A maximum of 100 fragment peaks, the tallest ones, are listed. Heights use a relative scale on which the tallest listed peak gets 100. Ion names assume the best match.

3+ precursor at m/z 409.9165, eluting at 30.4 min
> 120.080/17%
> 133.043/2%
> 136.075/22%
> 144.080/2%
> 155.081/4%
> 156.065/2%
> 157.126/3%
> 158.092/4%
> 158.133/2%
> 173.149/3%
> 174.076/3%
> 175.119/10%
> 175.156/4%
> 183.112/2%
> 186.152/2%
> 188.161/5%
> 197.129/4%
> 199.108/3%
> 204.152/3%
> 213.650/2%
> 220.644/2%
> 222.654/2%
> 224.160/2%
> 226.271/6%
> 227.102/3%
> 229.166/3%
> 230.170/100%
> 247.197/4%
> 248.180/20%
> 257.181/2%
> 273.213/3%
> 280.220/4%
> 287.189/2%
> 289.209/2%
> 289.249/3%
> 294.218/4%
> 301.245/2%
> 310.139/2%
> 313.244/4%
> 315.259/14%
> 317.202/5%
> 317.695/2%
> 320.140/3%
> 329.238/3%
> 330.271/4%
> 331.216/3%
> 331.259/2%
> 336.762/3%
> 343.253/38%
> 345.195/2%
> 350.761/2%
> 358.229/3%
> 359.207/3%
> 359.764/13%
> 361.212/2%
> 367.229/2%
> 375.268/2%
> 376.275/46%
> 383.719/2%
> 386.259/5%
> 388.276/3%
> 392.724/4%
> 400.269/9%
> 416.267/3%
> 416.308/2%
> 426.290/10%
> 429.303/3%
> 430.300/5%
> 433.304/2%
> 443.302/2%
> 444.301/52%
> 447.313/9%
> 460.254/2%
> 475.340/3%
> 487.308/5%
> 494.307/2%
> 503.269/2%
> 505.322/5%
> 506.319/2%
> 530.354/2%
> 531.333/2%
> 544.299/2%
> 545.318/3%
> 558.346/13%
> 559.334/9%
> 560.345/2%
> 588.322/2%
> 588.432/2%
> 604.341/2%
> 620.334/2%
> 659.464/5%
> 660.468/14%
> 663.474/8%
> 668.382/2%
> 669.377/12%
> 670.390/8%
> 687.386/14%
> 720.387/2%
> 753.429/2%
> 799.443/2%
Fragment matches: y1 = 376.275, y2 = 447.313, y2++ = 224.160, y3 = 558.346, y4 = 687.386, y5++ = 392.724, b1 = 343.253, b2 = 444.301, y2-H2O = 429.303, y4-H2O = 669.377, y5-H2O++ = 383.719, b2-H2O = 426.290, a1 = 315.259, a2 = 416.308, whole tag = 230.170
Candidate: [TMT6plex]-ITPEE[Dehydrated]AK[TMT6plex]
Estimated probability: 85%
Not ruled out: [TMT6plex]-ITPE[Dehydrated]EAK[TMT6plex] - 5%
Modified residues: a TMT 6/10/11-plex tag on the N-terminus, dehydration on E5 and a TMT 6/10/11-plex tag on K7
Elemental formula: C50[13C]8H96N10[15N]2O16
Species: Homo sapiens
Precursor neutral mass: 1226.728 Da
Order not fixed by the main ion series: none

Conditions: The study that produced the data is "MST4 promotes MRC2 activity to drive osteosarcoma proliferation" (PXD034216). The sample derives from Homo sapiens. Proteins were digested with trypsin. Mass spectrometer: Orbitrap Fusion. Fragmentation method: HCD.